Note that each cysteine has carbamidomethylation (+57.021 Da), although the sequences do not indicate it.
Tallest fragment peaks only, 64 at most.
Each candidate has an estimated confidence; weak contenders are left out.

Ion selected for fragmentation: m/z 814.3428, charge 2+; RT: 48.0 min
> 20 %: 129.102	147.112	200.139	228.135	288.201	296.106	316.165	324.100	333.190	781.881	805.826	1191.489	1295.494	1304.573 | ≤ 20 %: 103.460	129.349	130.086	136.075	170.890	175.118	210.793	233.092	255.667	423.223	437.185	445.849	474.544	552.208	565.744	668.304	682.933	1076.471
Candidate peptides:
1) CYLDQNDRDDWK (90%)
PTMs: only the fixed ones | Chemical formula: C68H98N20O25S | Calculated monoisotopic mass: 1626.6733 Da | Share of listed intensity explained: 68% | Cleavages seen: 5 of 11 | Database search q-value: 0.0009 | Precursor neutral mass: 1626.671 Da | Order not shown by the fragments: C1-Y2, Q5-D10
Annotation:
| m/z | ion |
|---|---|
| 129.102 | y1-18 |
| 130.086 | y1-17 |
| 136.075 | Imm-Y |
| 147.112 | y1 |
| 296.106 | a2 |
| 316.165 | y2-17 |
| 324.100 | b2 |
| 333.190 | y2 |
| 437.185 | b3 |
| 552.208 | b4 |
| 805.826 | precursor-17(2+) |
| 1076.471 | y8 |
| 1191.489 | y9 |
| 1295.494 | b10 |
| 1304.573 | y10 |

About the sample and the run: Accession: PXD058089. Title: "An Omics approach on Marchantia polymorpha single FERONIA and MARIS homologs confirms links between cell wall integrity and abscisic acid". Sample from Marchantia polymorpha. Recorded for this sample: run type: fraction series; material: thallus with rhizoids; pooled conditions: Tak-1, Tak-2, Mpfer-1, Mpmri-1; extract: strong cation exchange fractionation; fraction: SCX fraction 7. The protease used was trypsin. Fragmentation was carried out by HCD, with Q Exactive Plus as the instrument.